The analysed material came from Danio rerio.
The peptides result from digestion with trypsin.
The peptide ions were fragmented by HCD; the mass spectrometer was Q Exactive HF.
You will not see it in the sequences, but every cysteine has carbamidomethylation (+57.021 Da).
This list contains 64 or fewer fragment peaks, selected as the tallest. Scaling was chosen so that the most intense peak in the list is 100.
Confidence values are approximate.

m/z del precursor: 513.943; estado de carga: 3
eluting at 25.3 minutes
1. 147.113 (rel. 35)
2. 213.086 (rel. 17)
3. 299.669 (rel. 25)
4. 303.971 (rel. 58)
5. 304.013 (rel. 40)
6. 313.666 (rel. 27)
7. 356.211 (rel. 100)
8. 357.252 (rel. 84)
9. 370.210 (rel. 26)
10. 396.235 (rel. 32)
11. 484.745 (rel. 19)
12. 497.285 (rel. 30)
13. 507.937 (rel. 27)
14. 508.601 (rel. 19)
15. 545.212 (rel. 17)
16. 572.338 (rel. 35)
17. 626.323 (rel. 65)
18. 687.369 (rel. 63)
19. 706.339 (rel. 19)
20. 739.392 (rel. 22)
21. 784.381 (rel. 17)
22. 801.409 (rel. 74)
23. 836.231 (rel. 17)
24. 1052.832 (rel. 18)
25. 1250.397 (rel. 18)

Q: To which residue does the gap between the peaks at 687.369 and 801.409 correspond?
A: The separation is 114.040, consistent with asparagine (N) at residue mass 114.043.

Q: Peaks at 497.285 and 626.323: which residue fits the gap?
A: Peak-to-peak difference 129.038; matches glutamate (E), residue mass 129.043.

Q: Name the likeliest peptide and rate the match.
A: RKPDEINDGSAPLK (0.99)

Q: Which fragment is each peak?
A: 147.113 -> y1, 357.252 -> y3, 572.338 -> y6, 687.369 -> y7, 801.409 -> y8, 497.285 -> b4, 626.323 -> b5, 313.666 -> b5²⁺, 370.210 -> b6²⁺, 484.745 -> b8²⁺, 784.381 -> y8-NH3, 507.937 -> prec-H2O³⁺, 213.086 -> int(PD)

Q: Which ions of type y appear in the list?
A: y1, y3, y6, y7 and y8.